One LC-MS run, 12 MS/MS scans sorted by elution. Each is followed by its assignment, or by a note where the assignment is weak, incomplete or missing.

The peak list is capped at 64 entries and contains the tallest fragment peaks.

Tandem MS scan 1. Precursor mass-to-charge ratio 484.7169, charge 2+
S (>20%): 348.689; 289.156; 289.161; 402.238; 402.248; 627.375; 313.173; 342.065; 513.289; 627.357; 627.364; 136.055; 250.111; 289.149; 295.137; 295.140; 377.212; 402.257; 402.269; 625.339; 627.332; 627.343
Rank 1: SSS[Phospho]PQLGGR, strong, 90%
Modified residues: phosphorylation on S3; Calculated monoisotopic mass: 967.4124 Da; Error: +7.0 ppm; Bond coverage: 3 of 8
Labelled peaks:
y7-H3PO4^2+ 348.689
y3 289.161
y4 402.248
b3 342.065
y6 627.357

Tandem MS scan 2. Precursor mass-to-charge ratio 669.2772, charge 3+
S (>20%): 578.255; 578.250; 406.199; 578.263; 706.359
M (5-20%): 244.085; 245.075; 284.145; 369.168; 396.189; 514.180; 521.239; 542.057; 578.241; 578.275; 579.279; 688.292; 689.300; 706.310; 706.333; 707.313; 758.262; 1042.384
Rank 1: VGADAPADDDDEEQGDSGSR, strong, 90%
Modified residues: none; Calculated monoisotopic mass: 2004.7781 Da; Error: +15.8 ppm; Bond coverage: 5 of 19
Labelled peaks:
y6 578.250
y4 406.199
b5-H2O 396.189
int. PADDD 514.180
y5 521.239
y7-H2O 688.292
y7 706.310
b11 1042.384

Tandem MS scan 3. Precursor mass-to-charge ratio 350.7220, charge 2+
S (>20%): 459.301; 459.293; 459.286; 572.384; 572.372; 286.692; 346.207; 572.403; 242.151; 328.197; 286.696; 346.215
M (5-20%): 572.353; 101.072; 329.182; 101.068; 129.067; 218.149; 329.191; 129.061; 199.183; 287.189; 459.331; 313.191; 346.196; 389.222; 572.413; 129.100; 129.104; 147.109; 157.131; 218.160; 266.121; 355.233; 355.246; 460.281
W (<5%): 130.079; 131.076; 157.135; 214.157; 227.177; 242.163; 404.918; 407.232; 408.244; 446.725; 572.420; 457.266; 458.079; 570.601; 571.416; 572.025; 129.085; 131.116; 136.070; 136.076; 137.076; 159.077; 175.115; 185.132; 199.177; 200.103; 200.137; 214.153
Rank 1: GAIIQAK, strong, 85%
Modified residues: none; Calculated monoisotopic mass: 699.4279 Da; Error: +2.2 ppm; Bond coverage: 4 of 6
Labelled peaks:
y4 459.293
y5 572.372
y5^2+ 286.692
y3 346.207
b3 242.151
y3-H2O 328.197
a2 101.072
y3-NH3 329.182
b2 129.067
y2 218.149
b4 355.233
a3 214.157
y2-H2O 200.137

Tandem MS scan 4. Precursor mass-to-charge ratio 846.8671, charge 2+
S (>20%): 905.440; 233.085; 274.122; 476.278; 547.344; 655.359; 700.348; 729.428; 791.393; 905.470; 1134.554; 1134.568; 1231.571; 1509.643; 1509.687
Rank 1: LS[Phospho]YDTQNEDASLTR, moderate, 70%; or LSY[Phospho]DTQNEDASLTR, very weak, 10%; or LSYDT[Phospho]QNEDASLTR, very weak, 10%
Labelled peaks under the best match:
y8 905.440
y4 476.278
y7 791.393
y10 1134.554
y11-H2O 1231.571

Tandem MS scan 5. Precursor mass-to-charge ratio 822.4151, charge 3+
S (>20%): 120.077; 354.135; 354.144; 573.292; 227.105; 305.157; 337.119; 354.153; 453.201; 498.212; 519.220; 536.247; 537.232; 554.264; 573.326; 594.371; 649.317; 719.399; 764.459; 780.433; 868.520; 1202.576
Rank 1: [Gln->pyro-Glu]-QNQVTILANEAVSAENINPEEAK, weak, 60%
Labelled peaks:
b3 354.144
y5 573.292
b3-NH3 337.119
b5-H2O 536.247
b5-NH3 537.232
b5 554.264
b7 780.433

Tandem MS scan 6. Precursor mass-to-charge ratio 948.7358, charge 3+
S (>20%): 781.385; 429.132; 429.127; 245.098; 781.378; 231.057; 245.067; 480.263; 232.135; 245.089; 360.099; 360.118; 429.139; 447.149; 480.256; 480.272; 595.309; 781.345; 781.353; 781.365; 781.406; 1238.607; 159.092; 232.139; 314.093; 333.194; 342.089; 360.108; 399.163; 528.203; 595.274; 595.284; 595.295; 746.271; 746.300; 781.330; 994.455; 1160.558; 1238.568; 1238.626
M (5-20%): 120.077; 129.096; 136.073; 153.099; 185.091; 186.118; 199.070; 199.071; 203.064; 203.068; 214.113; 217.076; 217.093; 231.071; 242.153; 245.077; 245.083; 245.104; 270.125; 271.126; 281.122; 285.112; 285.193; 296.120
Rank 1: DDESVPM[Oxidation]WEADWEDENVADDFTGR, strong, 90%
Modified residues: oxidation on M7; Calculated monoisotopic mass: 2843.1141 Da; Error: +25.1 ppm; Bond coverage: 8 of 23
Labelled peaks:
b4-H2O 429.127
b2 231.057
y4 480.256
y7 781.345
W immonium 159.092
y2 232.139
y3 333.194
b3-H2O 342.089
b3 360.108
b5-H2O 528.203
y5 595.284
y9 994.455
a2 203.068

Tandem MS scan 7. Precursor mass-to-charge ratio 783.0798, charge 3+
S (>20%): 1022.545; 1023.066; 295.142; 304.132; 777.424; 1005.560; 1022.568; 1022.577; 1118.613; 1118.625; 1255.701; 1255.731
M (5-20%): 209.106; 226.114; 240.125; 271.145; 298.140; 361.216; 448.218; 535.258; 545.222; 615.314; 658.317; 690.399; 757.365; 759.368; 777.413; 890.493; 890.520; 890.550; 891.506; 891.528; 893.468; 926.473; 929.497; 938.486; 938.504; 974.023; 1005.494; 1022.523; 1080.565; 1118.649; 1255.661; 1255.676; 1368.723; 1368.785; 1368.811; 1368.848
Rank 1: VGM[Oxidation]PAGSYSILHLDLSSLESVR, strong, 90%
Modified residues: oxidation on M3; Calculated monoisotopic mass: 2346.1889 Da; Error: +12.2 ppm; Bond coverage: 9 of 21
Labelled peaks:
y19^2+ 1022.545
b3 304.132
y10 1118.613
y3 361.216
b12^2+ 615.314
y7 777.413
y8 890.493
y17-H2O^2+ 929.497
y17^2+ 938.486
y18^2+ 974.023
y11 1255.661
y12 1368.723

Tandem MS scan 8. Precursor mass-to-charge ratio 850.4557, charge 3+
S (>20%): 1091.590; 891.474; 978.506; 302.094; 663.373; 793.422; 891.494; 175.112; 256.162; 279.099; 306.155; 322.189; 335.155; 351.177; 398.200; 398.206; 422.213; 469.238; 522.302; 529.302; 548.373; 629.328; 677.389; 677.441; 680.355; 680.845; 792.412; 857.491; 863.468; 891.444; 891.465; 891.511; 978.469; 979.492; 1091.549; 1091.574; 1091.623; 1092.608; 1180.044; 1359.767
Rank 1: AAAHALQEVPSVNAVIEGDEIIFR, strong, 90%
Modified residues: none; Calculated monoisotopic mass: 2548.3286 Da; Error: +6.6 ppm; Bond coverage: 9 of 23
Labelled peaks:
y8 978.506
y2 322.189
b4 351.177
int. PSVN 398.206
b5 422.213
int. PSVNA 469.238
y5 677.389
b14^2+ 680.355
b8 792.412
a9 863.468
b9 891.465
y9 1091.574

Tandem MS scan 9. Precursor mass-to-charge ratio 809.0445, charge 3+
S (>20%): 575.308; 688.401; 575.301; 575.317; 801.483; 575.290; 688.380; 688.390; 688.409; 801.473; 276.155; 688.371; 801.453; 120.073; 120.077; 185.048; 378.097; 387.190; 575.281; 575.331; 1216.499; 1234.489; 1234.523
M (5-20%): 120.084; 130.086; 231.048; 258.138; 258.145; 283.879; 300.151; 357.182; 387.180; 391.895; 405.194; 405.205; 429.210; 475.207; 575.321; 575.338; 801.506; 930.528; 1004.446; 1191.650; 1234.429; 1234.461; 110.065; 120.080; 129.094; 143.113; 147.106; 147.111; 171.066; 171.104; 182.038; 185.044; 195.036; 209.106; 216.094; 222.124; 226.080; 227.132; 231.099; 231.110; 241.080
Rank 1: DDM[Oxidation]SGLAHFDEFNELIGLEEK, strong, 90%
Modified residues: oxidation on M3; Calculated monoisotopic mass: 2424.0791 Da; Error: +13.4 ppm; Bond coverage: 9 of 20
Labelled peaks:
y5 575.301
y6 688.390
y7 801.473
y2 276.155
b3 378.097
y3-H2O 387.190
y1-NH3 130.086
y2-H2O 258.145
y3 405.194
y8 930.528
b11 1234.461
F immonium 120.080
y1 147.111

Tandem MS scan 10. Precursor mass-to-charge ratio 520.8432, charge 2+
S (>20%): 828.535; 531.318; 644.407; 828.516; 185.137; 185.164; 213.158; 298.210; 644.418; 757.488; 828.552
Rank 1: VLALLAALEK, strong, 90%
Modified residues: none; Calculated monoisotopic mass: 1039.6641 Da; Error: +7.4 ppm; Bond coverage: 4 of 9
Labelled peaks:
y5 531.318
y6 644.407
y8 828.516
a2 185.164
b2 213.158
y7 757.488

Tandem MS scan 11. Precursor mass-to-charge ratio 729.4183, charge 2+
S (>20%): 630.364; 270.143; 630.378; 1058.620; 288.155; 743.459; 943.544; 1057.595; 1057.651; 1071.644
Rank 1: SSLINSLLGEAVVR, strong, 90%
Modified residues: none; Calculated monoisotopic mass: 1456.8249 Da; Error: -2.0 ppm; Bond coverage: 4 of 13
Labelled peaks:
y6 630.364
b3-H2O 270.143
b3 288.155
y9 943.544
y10 1057.595

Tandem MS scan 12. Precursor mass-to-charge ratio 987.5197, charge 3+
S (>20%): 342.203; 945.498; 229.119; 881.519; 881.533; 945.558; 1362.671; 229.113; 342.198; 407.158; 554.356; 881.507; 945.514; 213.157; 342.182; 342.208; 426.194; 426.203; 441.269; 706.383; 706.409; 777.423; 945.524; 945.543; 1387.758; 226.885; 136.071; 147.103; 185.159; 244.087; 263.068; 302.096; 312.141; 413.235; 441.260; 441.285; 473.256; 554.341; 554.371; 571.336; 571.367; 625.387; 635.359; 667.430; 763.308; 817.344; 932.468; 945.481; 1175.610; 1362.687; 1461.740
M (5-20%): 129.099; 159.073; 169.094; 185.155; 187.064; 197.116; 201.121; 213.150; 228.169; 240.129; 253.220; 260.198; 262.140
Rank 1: VLIDLLADQYQDIVDADDPAAADM[Oxidation]LLK, strong, 90%
Modified residues: oxidation on M24; Calculated monoisotopic mass: 2959.4736 Da; Error: +21.5 ppm; Bond coverage: 8 of 26
Labelled peaks:
b5 554.356
y9-CH4SO 881.507
y9 945.514
b2 213.157
b4 441.269
y6 706.383
y7 777.423
y9-CH4SO^2+ 441.260
y9^2+ 473.256
b6 667.430
y2 260.198

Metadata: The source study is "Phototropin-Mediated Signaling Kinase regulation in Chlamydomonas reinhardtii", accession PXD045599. Sample origin: Chlamydomonas reinhardtii. The digestion used trypsin. Acquisition was done on TripleTOF 5600.